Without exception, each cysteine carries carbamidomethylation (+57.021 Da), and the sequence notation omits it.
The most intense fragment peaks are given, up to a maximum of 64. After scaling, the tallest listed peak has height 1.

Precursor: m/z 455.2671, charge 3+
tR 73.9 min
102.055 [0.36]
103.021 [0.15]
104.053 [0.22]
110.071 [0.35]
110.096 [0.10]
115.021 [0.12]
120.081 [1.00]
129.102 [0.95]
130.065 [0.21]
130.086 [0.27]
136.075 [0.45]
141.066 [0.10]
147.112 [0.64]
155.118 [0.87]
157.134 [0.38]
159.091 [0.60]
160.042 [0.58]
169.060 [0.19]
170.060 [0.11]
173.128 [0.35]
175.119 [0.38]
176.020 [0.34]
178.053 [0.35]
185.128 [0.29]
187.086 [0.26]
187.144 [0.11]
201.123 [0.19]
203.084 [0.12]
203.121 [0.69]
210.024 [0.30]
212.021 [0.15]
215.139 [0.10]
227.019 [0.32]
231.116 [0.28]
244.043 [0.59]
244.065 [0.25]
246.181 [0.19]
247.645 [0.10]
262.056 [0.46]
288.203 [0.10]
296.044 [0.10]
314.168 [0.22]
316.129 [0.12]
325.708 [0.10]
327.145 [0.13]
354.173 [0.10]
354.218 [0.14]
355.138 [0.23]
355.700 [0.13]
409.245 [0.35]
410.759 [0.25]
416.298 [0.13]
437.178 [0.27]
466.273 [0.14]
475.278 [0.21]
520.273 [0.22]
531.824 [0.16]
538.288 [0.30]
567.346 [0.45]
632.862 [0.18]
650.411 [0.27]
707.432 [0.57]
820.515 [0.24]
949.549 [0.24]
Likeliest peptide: VMALELGPHKIR
Certainty: 99%
Modified residues: none
Chemical formula: C61H106N18O15S
Cleavages seen: 10 of 11
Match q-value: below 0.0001
Protein match: L-xylulose reductase (DCXR, Q7Z4W1)
Measured neutral mass: 1362.779 Da
Residues the ladder does not order: P8-H9
Matched peaks:
102.055 E immonium
104.053 M immonium
110.071 H immonium
175.119 y(1)
203.121 a(2)
231.116 b(2)
288.203 y(2)
314.168 internal-ALE
325.708 y(5)(2+)
354.218 y(6)(2+)
410.759 y(7)(2+)
416.298 y(3)
466.273 y(8)-H2O(2+)
475.278 y(8)(2+)
531.824 y(9)(2+)
567.346 y(10)(2+)
632.862 y(11)(2+)
650.411 y(5)
707.432 y(6)
820.515 y(7)
949.549 y(8)

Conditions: The study covers Homo sapiens and Mus musculus. Digestion of the proteins employed trypsin. The instrument was Q Exactive.